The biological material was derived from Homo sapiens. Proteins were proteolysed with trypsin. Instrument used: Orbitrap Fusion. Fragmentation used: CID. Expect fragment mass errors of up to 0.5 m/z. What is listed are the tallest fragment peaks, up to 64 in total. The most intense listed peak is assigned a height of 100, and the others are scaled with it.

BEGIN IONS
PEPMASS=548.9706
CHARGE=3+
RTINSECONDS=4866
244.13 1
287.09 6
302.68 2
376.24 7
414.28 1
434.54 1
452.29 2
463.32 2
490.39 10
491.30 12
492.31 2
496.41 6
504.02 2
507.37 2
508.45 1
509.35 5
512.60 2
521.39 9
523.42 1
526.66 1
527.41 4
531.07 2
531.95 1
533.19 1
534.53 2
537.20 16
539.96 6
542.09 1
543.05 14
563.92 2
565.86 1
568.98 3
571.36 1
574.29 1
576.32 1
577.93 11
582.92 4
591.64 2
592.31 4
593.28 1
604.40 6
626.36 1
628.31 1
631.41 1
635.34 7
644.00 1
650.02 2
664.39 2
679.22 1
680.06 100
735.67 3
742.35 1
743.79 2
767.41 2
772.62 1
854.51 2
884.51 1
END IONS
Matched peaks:
376.24 → y1 +K[TMT6plex]
491.30 → y2 +D
604.40 → y3 +L
680.06 → y9++
496.41 → y10+++ +Q
287.09 → b3 +TGQ
521.39 → b9++
577.93 → b10++ +L
635.34 → b11++ +D
490.39 → y10-H2O+++
568.98 → b10-H2O++
543.05 → precursor-H2O+++
492.31 → y2 isotope
Peptide matches:
1. TGQPMIHIYLDK[TMT6plex] (almost certain, 99%)
PTMs: a TMT 6/10/11-plex tag on K12
Error: -0.5 ppm
Bonds covered: 5 of 11
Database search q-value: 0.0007
Source protein: RNA-binding protein EWS (EWSR1, Q01844)
Location: 393-404
Species: Homo sapiens